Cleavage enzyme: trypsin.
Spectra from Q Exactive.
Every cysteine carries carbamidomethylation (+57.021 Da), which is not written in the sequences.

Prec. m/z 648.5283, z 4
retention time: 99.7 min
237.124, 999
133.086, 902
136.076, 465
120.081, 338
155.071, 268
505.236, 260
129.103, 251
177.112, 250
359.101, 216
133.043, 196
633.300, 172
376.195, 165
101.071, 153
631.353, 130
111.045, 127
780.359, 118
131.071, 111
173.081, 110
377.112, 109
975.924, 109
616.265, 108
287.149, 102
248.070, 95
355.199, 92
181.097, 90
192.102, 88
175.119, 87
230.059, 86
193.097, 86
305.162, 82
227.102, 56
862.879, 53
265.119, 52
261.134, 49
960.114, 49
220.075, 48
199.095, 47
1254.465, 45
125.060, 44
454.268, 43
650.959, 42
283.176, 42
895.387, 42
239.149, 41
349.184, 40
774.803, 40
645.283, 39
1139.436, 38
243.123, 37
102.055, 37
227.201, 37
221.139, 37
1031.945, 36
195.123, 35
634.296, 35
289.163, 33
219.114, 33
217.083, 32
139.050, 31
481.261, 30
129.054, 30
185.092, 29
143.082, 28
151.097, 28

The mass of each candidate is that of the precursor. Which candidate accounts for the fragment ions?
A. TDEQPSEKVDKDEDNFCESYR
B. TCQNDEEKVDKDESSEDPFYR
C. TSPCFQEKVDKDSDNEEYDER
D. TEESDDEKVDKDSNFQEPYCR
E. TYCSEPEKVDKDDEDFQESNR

Candidate E.

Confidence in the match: firm, 99%
Explained peaks:
101.071  imm Q
102.055  imm E
120.081  imm F
133.043  imm C(cam)
136.076  imm Y
175.119  y1
217.083  internal-SE
220.075  internal-CS-CO
227.102  internal-EP
230.059  internal-CS-H2O
237.124  a2
248.070  internal-CS
265.119  b2
289.163  y2
355.199  internal-PEK
359.101  internal-CSE-H2O
376.195  y3
377.112  internal-CSE
454.268  internal-PEKV
505.236  y4
616.265  y5-NH3
633.300  y5
650.959  y16+++
780.359  y6
862.879  y14++
895.387  y7
975.924  y16++
1031.945  y17-NH3++
1254.465  y10